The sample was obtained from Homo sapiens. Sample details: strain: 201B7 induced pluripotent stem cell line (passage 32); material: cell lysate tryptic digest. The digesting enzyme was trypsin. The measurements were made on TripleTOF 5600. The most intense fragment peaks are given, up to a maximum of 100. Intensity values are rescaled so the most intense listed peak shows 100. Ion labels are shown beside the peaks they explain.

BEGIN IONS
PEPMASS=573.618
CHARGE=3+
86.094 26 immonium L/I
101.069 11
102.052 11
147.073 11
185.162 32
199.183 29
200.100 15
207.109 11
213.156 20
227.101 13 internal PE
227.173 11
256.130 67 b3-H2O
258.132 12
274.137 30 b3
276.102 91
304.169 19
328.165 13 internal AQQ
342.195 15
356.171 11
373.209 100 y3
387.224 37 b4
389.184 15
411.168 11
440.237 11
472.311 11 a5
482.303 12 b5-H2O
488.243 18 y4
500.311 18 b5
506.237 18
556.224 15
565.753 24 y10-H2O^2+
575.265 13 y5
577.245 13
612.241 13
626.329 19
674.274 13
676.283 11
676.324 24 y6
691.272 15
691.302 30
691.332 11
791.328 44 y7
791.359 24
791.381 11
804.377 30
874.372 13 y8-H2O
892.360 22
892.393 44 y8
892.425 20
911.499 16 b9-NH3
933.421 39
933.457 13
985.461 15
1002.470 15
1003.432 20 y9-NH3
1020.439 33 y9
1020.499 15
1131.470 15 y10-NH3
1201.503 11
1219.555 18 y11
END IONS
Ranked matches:
- SSVLIAQQTDTSDPEK (99%)
PTMs: none; Theoretical neutral mass: 1717.8370 Da; Bonds covered: 10 of 15; Species: Homo sapiens; Measured neutral mass: 1717.832 Da